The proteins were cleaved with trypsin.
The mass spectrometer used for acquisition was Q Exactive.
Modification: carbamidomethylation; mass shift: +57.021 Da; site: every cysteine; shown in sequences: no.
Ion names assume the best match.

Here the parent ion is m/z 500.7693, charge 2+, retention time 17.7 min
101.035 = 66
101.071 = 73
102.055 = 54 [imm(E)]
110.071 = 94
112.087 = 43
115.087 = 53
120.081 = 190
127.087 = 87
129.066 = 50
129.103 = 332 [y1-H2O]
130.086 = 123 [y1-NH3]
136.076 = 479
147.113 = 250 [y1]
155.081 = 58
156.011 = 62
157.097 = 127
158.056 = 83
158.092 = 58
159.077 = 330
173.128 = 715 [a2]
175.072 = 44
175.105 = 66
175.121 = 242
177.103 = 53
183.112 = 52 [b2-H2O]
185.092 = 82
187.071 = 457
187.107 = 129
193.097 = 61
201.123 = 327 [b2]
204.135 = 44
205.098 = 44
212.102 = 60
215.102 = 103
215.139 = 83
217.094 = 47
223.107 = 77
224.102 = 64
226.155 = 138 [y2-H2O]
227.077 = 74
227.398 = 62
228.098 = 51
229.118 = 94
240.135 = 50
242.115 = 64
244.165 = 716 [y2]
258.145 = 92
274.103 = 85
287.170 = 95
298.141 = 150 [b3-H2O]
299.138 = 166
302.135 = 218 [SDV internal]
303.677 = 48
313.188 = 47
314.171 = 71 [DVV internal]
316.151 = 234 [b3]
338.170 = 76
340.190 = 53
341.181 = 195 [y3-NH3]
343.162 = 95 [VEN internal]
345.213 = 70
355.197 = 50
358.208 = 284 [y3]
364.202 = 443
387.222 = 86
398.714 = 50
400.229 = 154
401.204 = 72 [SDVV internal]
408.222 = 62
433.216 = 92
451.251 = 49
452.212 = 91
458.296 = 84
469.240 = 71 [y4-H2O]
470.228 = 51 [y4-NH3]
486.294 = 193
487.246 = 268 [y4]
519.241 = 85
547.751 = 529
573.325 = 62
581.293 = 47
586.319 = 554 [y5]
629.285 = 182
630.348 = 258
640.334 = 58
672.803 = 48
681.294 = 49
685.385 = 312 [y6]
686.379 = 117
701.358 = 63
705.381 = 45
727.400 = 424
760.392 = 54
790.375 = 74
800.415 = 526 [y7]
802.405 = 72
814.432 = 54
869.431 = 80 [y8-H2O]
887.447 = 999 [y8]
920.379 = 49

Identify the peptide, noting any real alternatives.
ISDVVENPK
Estimated confidence: firm
Next best: none found

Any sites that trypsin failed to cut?
It has none.

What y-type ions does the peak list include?
y1, y2, y3, y4, y5, y6, y7 and y8.

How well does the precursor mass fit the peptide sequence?
The expected m/z is 500.7691, making the error +0.4 ppm.